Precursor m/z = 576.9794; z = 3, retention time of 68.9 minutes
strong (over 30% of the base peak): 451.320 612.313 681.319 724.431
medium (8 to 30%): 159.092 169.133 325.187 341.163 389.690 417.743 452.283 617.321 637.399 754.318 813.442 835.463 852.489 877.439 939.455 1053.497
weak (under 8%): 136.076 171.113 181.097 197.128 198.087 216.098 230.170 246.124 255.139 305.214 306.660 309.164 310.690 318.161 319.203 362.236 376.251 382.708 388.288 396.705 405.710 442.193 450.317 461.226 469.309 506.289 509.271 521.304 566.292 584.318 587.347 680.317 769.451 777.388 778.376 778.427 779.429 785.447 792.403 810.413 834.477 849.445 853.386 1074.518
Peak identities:
m/z 451.320: y1
m/z 637.399: y2
m/z 319.203: y2 2+
m/z 724.431: y3
m/z 852.489: y4
m/z 362.236: b1
m/z 509.271: b2
m/z 566.292: b3
m/z 681.319: b4
m/z 778.376: b5
m/z 877.439: b6
m/z 310.690: y2-NH3 2+
m/z 834.477: y4-H2O
m/z 835.463: y4-NH3
m/z 417.743: y4-H2O 2+
m/z 617.321: b4-CH4SO
m/z 813.442: b6-CH4SO
m/z 1074.518: b8-H2O
m/z 849.445: a6
m/z 169.133: internal PV-CO
m/z 197.128: internal PV
m/z 198.087: internal QS-H2O
m/z 216.098: internal QS
m/z 325.187: internal PVQ
m/z 159.092: Imm-W
m/z 305.214: cleaved tag
Top candidate: [TMTpro]-GM[Oxidation]GDPVQSWK[TMTpro] (prob. 0.99)
Modifications: a TMTpro tag on the N-terminus, oxidation on M2 and a TMTpro tag on K10
Formula: C64[13C]14H123N15[15N]4O22S
Calculated mass: 1727.9162 Da
Precursor error: +0.1 ppm
Share of listed intensity explained: 65%
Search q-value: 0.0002
Source protein: 2'-5'-oligoadenylate synthase 3 (OAS3, Q9Y6K5)
Taxon: Homo sapiens

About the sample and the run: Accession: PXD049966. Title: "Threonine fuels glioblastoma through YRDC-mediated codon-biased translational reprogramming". The sample derives from Homo sapiens. Experimental condition: strain: GSC456; material: glioblastoma stem cells; health: glioblastoma; fraction: 04. Digestion enzyme: trypsin. Fragment spectra were generated by HCD and measured on Orbitrap Fusion Lumos.